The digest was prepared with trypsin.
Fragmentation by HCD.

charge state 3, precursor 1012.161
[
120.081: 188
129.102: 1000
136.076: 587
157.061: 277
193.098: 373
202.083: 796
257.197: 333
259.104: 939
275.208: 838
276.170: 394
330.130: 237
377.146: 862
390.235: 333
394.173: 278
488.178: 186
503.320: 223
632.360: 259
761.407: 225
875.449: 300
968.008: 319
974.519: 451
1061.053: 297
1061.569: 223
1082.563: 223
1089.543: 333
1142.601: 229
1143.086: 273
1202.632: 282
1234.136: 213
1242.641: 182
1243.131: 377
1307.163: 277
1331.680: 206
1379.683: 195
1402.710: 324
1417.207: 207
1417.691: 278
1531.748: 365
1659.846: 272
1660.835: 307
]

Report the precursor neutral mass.
3033.461 Da, where the mass equals 3 times (m/z − 1.00728).

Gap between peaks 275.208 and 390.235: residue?
The gap amounts to 115.027; the matching residue is aspartate (D) at residue mass 115.027.

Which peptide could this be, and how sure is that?
1) SNGYEEAYSVFKKEAELDVNEELDKK, probability 99%

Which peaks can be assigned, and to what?
120.081 (F immonium); 129.102 (y1-H2O); 136.076 (Y immonium); 202.083 (b2); 257.197 (y2-H2O); 259.104 (b3); 275.208 (y2); 276.170 (int FK); 330.130 (int EEA); 390.235 (y3); 503.320 (y4); 632.360 (y5); 761.407 (y6); 875.449 (y7); 968.008 (y16 2+); 974.519 (y8); 1061.053 (y18 2+); 1089.543 (y9); 1142.601 (y19 2+); 1202.632 (y10); 1234.136 (y21-NH3 2+); 1242.641 (y21 2+); 1307.163 (y22 2+); 1331.680 (y11); 1379.683 (y23-H2O 2+); 1402.710 (y12); 1417.207 (y24 2+); 1531.748 (y13); 1659.846 (y14)

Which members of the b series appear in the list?
b2 and b3.